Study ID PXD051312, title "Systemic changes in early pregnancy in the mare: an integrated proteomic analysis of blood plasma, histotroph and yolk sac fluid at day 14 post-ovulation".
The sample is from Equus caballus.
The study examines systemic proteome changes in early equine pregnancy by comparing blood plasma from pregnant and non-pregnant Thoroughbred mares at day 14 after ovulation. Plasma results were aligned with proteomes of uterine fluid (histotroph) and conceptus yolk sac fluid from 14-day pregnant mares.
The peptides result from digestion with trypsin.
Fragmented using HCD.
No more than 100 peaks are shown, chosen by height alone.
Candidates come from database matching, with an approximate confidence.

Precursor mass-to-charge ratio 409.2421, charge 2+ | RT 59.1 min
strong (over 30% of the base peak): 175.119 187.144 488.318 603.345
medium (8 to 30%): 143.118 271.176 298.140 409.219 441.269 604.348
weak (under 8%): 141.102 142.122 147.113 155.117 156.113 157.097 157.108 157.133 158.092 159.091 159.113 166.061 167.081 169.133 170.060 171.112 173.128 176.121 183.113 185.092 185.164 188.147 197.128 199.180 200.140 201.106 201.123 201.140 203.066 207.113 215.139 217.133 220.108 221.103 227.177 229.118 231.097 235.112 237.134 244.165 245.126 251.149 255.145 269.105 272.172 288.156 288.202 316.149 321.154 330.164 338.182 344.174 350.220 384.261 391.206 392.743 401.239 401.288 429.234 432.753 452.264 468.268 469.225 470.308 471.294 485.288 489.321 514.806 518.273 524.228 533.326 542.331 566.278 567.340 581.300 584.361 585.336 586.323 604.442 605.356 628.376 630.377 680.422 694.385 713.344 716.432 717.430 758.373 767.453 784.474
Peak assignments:
y1: 175.119
y2: 288.202
y3: 401.288
y4: 488.318
y5: 603.345
y6: 716.432
b2: 215.139
b3: 330.164
y1-H2O: 157.108
y1-NH3: 158.092
y2-NH3: 271.176
y3-NH3: 384.261
y4-H2O: 470.308
y4-NH3: 471.294
y5-H2O: 585.336
y5-NH3: 586.323
b2-H2O: 197.128
a2: 187.144
internal SL-CO: 173.128
internal SL-H2O: 183.113
internal LL-CO: 199.180
internal SL: 201.123
internal DS: 203.066
internal LL: 227.177
internal LD: 229.118
internal LDS-H2O: 298.140
internal LDS: 316.149
internal LDSL: 429.234
y1 isotope: 176.121
a2 isotope: 188.147
y4 isotope: 489.321
y5 isotope: 604.348
y5 2nd isotope: 605.356
y6 isotope: 717.430
Call: TLDSLLR, probability 98%
Modified residues: none
Molecular formula: C35H64N10O12
Theoretical neutral mass: 816.4705 Da
Precursor error: -1.1 ppm
Intensity explained: 74%
Backbone bonds with an ion: 6 of 6
Observed mass: 816.470 Da
Order not fixed by the main ion series: none